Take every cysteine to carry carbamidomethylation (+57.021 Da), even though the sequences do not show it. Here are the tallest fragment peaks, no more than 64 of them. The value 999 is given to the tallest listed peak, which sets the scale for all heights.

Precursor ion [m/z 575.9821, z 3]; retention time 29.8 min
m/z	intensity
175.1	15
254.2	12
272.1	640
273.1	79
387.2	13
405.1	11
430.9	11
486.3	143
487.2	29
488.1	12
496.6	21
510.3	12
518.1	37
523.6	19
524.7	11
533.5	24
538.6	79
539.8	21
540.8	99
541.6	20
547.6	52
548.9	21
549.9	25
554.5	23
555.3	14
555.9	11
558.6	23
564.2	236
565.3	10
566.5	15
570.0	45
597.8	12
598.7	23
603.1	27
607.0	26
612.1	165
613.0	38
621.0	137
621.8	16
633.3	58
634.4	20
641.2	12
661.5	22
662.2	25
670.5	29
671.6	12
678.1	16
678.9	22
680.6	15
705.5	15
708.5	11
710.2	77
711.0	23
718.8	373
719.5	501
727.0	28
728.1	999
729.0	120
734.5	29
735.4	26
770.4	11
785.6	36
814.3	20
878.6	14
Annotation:
- 272.1: y(2)
- 486.3: y(4)
- 487.2: y(4) M+1
- 547.6: b(11)^2
- 612.1: b(12)-H2O^2
- 621.0: b(12)^2
- 633.3: y(5)
- 634.4: y(5) M+1
- 670.5: b(13)^2
- 718.8: b(14)-H2O^2
- 728.1: b(14)^2
- 734.5: y(6)
- 785.6: y(14)^2
Potential peptides:
* VGTITHVGLNTFVDPR, probability 99%
Modified residues: none | Formula: C77H124N22O23 | Precursor mass error: +2.0 ppm | Intensity explained: 57% | Bonds covered: 6 of 15 | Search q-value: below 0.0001 | Neutral mass: 1724.924 Da | Stretches of unproven order: V1-G2, T3-N10, P15-R16

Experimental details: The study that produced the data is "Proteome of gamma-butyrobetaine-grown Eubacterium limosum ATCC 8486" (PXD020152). Species of origin: Eubacterium limosum. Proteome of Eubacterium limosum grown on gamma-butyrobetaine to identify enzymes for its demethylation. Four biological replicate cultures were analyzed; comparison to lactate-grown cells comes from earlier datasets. Sample conditions: strain: ATCC 8486; genome: CP019962.1; material: cells; treatment: gamma-butyrobetaine as growth substrate; dose: 50 mM; medium: defined anaerobic low salt medium. Peptides were generated by digestion with trypsin. Source instrument: Orbitrap Fusion. Fragment masses are of low resolution, good to about 0.5 m/z.